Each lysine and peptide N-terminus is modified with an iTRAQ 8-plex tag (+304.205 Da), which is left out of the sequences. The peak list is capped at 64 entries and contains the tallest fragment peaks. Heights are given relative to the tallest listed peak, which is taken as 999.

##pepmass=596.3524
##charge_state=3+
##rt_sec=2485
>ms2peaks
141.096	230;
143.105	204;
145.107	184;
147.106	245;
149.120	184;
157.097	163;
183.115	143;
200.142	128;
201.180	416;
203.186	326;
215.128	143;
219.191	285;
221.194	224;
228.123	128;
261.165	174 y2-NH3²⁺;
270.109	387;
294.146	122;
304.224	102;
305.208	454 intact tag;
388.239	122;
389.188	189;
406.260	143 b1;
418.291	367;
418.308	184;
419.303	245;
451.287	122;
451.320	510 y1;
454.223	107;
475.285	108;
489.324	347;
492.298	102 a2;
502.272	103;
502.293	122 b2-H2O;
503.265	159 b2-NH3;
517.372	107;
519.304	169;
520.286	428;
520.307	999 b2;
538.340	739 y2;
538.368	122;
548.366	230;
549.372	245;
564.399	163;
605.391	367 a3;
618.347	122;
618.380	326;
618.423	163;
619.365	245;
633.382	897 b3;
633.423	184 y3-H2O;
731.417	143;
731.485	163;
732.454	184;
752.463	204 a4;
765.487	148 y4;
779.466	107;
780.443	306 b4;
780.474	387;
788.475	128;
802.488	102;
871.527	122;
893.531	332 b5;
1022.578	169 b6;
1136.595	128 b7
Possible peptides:
1) TNIFLENLSK [99%]
Modifications: only the fixed ones
Formula: C67[13C]14H135N19[15N]2O23
Mass error: -5.4 ppm
Explained intensity: 40%
Cleavages seen: 9 of 9
From protein: ATPase (TEU_02040, A0A097QRV5)
Taxon: Thermococcus eurythermalis
Observed mass: 1786.035 Da
Order taken from the database: none

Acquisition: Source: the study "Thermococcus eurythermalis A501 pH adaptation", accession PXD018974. The sample was taken from Thermococcus eurythermalis. Sample details: strain: A501; material: cells; medium: Thermococcales rich medium; time: mid-exponential phase; mixed conditions: pH 4, pH 7 (control), pH 9; genome: CP008887-CP008888. The peptides come from proteins digested with trypsin. MS used: TripleTOF 5600.